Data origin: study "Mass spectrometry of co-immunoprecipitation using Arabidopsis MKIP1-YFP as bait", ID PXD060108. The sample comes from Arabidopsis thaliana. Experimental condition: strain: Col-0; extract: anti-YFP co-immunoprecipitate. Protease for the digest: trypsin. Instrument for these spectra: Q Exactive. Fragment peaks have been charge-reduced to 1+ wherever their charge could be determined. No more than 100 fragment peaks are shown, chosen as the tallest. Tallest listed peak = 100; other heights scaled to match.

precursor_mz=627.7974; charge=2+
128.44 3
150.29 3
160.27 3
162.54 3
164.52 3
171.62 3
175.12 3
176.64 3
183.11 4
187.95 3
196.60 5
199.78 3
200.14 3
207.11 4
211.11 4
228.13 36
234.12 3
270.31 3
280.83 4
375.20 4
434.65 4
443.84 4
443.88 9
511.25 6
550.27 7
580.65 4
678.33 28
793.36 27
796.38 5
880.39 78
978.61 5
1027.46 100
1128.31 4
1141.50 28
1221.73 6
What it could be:
  INFSDQNNFR, 99%
PTMs: none | Calculated monoisotopic mass: 1253.5789 Da | Share of listed intensity explained: 77% | Bonds covered: 7 of 9 | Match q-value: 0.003 | Precursor neutral mass: 1253.580 Da | Termini: one end was not made by the enzyme
Fragment assignments: y8 (1027.46), y7 (880.39), b2 (228.13), y9 (1141.50), y5 (678.33), y6 (793.36), y4 (550.27), b3 (375.20), b2-NH3 (211.11), y1 (175.12), a2 (200.14)